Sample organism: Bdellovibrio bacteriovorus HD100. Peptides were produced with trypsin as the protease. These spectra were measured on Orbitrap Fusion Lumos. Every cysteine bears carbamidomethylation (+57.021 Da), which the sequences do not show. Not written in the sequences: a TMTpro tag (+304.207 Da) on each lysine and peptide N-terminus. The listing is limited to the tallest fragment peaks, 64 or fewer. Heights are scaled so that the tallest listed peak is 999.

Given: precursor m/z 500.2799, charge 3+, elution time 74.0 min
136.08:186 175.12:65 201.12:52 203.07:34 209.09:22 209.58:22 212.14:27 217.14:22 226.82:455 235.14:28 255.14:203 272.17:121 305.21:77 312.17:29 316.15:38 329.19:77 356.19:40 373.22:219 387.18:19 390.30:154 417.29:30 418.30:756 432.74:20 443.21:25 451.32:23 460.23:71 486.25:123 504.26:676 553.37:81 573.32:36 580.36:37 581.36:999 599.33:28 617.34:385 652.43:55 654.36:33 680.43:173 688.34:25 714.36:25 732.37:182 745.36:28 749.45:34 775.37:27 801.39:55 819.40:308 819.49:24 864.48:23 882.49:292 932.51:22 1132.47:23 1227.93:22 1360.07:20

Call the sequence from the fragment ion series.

In neutral form, the 3+ precursor at m/z 500.2799 has a mass of 1497.818 Da.

The y ladder begins at 19.018 (water plus a proton) and is read from the C-terminus:
y1 175.12: +156.10 = R
y2 272.17: +97.05 = P
y3 373.22: +101.05 = T
y4 504.26: +131.04 = M
y5 617.34: +113.08 = L/I
y6 732.37: +115.03 = D
y7 819.40: +87.03 = S
Final y -> MH+: 679.43 = an unread stretch

b series, read from the N-terminus, starting from a proton (1.007):
b1 418.30: +417.29 = L/I with the terminal +304.21
b2 581.36: +163.06 = Y
b3 680.43: +99.07 = V
b5 882.49: +202.06 = maybe A + M, or D + S; order not shown

We match the spectrum to IYVSDIMTPR, calculated mass 1497.819 Da. These steps cannot tell L from I.

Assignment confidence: secure
What each peak is:
  136.08 immonium Y
  175.12 y1
  203.07 internal SD
  255.14 y2-NH3
  272.17 y2
  305.21 whole tag
  316.15 internal SDI
  356.19 y3-NH3
  373.22 y3
  390.30 a1
  418.30 b1
  486.25 y4-H2O
  504.26 y4
  553.37 a2
  581.36 b2
  599.33 y5-H2O
  617.34 y5
  652.43 a3
  680.43 b3
  714.36 y6-H2O
  732.37 y6
  749.45 b4-H2O
  801.39 y7-H2O
  819.40 y7
  864.48 b5-H2O
  882.49 b5